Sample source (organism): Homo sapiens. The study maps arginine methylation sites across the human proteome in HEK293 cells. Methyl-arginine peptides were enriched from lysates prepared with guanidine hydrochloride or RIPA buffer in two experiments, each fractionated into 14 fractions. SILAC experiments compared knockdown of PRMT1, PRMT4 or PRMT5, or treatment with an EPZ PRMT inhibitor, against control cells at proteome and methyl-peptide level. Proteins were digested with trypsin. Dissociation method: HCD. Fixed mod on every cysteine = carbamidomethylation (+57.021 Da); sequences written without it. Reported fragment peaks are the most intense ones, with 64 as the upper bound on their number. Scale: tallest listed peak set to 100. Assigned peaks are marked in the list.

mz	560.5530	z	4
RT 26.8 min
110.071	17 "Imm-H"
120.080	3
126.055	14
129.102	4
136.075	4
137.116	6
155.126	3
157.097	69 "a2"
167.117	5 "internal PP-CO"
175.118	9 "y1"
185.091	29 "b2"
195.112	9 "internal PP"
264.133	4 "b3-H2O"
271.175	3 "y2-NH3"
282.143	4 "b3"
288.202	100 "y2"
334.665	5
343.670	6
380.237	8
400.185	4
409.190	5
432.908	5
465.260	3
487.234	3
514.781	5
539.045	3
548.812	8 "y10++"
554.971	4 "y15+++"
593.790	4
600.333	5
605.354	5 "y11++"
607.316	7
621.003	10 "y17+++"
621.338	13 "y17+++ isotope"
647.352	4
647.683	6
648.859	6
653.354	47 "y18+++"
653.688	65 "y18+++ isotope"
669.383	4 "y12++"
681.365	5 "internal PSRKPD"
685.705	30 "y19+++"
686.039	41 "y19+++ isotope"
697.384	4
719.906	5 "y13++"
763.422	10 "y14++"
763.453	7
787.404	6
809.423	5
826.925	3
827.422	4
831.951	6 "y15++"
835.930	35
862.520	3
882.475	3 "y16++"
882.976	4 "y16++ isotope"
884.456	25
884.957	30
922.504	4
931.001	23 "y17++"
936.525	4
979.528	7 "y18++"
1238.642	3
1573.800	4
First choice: SPPPPTHSTQLGAPSRKPDLR
Est. probability: 99%
Formula: C97H159N31O30; Bond coverage: 12 of 20; Source protein: Myocyte-specific enhancer factor 2D (MEF2D, Q14814); Organism: Homo sapiens